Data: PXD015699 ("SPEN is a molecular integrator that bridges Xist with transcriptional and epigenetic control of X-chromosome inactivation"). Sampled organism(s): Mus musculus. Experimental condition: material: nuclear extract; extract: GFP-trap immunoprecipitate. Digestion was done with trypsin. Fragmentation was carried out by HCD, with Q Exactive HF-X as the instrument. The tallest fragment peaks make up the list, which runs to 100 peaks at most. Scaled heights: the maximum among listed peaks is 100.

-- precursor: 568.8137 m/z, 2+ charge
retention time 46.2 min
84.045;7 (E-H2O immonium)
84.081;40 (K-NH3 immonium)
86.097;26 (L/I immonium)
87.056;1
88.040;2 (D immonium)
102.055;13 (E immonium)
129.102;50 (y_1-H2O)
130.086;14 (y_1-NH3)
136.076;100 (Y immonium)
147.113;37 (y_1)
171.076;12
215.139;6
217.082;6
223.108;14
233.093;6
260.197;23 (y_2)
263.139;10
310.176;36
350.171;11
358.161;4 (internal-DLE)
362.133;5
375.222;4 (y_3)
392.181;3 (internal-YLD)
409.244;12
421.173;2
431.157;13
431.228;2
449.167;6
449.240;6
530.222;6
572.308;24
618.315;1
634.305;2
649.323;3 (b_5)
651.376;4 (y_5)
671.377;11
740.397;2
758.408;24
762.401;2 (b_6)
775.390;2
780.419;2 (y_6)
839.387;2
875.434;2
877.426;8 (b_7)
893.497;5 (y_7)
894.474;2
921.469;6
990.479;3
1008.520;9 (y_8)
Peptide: KDLEYLDLK
Probability: 99%
Lower-ranked matches: none found
Mods: none
Elemental formula: C52H85N11O17
Calculated monoisotopic mass: 1135.6125 Da
Matched intensity: 60%
Cleavages seen: 8 of 8
Source protein: Pleckstrin homology domain-containing family A member 7 (Plekha7, Q3UIL6)
Position in protein: 658-666
Measured neutral mass: 1135.613 Da
Probably co-isolated: ESYSVYVYK [z=2] - b_2 = 217.082 | y_2 = 310.176 | y_3 = 409.244 | y_4 = 572.308 | y_5 = 671.377 | y_6 = 758.408 | y_7 = 921.469